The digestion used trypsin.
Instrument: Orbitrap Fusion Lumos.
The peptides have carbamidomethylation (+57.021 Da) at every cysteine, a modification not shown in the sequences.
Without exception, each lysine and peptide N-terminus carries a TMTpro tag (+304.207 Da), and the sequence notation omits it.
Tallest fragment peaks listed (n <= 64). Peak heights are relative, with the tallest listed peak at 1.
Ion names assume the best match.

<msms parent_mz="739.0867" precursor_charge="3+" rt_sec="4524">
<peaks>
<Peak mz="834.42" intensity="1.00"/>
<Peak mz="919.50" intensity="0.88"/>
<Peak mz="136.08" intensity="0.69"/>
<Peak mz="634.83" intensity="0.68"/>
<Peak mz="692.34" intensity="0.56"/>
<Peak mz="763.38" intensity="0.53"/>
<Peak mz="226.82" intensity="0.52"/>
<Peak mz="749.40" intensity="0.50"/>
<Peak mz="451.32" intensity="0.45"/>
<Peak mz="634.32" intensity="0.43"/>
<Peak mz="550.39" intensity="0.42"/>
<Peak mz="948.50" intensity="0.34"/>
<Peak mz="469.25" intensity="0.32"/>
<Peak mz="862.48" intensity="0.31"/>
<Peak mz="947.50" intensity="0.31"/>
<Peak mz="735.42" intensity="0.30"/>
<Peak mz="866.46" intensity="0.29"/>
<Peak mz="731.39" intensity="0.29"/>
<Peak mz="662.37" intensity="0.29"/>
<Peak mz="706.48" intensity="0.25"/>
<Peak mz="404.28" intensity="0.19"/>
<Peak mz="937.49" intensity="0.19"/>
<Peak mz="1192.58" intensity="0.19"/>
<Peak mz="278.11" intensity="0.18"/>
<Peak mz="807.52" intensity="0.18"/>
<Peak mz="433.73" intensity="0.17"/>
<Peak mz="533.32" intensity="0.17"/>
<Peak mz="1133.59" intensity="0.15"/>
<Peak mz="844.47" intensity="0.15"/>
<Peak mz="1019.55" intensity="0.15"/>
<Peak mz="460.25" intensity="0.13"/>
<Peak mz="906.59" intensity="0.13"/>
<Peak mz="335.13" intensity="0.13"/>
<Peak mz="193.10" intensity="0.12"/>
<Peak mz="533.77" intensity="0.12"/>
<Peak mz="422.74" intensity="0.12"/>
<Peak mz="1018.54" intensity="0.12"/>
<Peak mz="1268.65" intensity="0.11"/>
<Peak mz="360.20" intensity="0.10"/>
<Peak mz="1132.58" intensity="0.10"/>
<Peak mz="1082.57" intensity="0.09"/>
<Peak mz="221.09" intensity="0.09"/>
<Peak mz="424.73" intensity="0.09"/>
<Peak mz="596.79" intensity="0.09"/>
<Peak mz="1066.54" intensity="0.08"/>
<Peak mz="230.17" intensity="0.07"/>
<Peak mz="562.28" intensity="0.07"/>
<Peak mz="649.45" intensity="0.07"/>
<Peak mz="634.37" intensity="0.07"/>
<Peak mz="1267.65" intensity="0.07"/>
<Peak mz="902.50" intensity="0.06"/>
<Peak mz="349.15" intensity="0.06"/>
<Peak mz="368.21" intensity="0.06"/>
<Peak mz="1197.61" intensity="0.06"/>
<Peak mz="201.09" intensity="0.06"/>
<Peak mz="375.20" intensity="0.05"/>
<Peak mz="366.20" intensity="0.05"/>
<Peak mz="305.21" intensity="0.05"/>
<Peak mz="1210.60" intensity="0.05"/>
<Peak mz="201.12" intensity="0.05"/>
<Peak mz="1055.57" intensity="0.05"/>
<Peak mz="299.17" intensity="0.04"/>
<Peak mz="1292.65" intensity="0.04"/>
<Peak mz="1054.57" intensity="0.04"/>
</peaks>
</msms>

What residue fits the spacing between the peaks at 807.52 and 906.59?
Subtraction gives 99.07, which matches the residue mass of valine (V) (99.07).

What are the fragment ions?
451.32: y1+
550.39: y2+
649.45: y3+
706.48: y4+
807.52: y5+
906.59: y6+
634.37: b3+
735.42: b4+
866.46: b5+
937.49: b6+
1066.54: b7+
1210.60: b9+
1192.58: b9-H2O+
305.21: intact tag

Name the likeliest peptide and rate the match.
TLDTMAEGSVVTGVVK, firm

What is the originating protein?
Small ribosomal subunit protein bS1 (rpsA, Q6MP05), residues 218 to 233.

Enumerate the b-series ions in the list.
b3, b4, b5, b6, b7 and b9.

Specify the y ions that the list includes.
y1, y2, y3, y4, y5 and y6.